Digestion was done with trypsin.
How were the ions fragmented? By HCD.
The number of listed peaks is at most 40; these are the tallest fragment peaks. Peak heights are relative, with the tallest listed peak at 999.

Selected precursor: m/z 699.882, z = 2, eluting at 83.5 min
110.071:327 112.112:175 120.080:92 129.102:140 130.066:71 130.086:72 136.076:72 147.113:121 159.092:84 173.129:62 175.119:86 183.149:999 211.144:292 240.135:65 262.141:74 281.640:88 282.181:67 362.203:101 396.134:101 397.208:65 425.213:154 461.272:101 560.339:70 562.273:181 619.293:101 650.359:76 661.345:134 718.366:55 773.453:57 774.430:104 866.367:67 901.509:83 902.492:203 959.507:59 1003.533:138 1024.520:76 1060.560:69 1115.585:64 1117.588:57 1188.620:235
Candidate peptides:
  (+26.02)-AIADTGANVVVTGGK: fairly high, 85%
Theoretical neutral mass: 1397.7514 Da | Intensity explained: 47% | Bonds covered: 9 of 14 | Precursor neutral mass: 1397.749 Da | Stretches of unproven order: A1-I2, G6-A7, N8-V9, T12-G14
Assignments:
y1 +K: 147.113
y4 +TGG: 362.203
y5 +V: 461.272
y6 +V: 560.339
y8 +NV: 773.453
y10 +GA: 901.509
y12 +DT: 1117.588
y13 +A: 1188.620
b2 +(+26.02)-AI: 211.144
b3 +A: 282.181
b4 +D: 397.208
y1-H2O: 129.102
y1-NH3: 130.086
a2: 183.149